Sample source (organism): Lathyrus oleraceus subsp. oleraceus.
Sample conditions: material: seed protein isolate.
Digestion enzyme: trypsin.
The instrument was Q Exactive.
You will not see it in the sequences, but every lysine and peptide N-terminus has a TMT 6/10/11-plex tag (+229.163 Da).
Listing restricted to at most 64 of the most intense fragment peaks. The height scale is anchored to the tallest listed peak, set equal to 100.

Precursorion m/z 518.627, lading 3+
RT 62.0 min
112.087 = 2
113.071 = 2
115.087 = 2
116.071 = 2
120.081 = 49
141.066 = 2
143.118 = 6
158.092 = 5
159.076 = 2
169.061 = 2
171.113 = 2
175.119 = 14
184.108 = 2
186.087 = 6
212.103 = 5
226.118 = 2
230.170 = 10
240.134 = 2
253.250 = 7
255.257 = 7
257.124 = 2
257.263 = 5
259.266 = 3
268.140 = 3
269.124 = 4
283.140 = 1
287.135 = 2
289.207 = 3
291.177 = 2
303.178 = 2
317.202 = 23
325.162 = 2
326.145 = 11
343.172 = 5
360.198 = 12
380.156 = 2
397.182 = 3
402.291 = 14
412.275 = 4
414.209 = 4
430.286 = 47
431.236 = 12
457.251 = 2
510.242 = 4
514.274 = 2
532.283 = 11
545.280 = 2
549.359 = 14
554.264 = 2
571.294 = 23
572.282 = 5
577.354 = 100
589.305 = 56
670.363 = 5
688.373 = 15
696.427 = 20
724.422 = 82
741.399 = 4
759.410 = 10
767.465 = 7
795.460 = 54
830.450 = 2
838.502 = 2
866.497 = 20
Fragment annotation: 175.119 y1 +R | 303.178 y2 +Q | 360.198 y3 +G | 431.236 y4 +A | 532.283 y5 +T | 589.305 y6 +G | 688.373 y7 +V | 759.410 y8 +A | 830.450 y9 +A | 317.202 b1 +S | 430.286 b2 +I | 577.354 b3 +F | 724.422 b4 +F | 795.460 b5 +A | 866.497 b6 +A | 158.092 y1-NH3 | 343.172 y3-NH3 | 414.209 y4-NH3 | 514.274 y5-H2O | 571.294 y6-H2O | 572.282 y6-NH3 | 670.363 y7-H2O | 741.399 y8-H2O | 412.275 b2-H2O | 289.207 a1 | 402.291 a2 | 549.359 a3 | 696.427 a4 | 767.465 a5 | 838.502 a6 | 141.066 internal GT-H2O | 143.118 internal AV-CO | 159.076 internal GT | 171.113 internal AV | 186.087 internal GQ | 257.124 internal AGQ | 287.135 internal GTAG | 112.087 imm R-NH3 | 120.081 imm F | 230.170 tag ion
Call: SIFFAAVGTAGQR, 0.99
Chemical formula: C68[13C]4H113N18[15N]O19
Theoretical neutral mass: 1552.8565 Da
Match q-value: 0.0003
Measured neutral mass: 1552.859 Da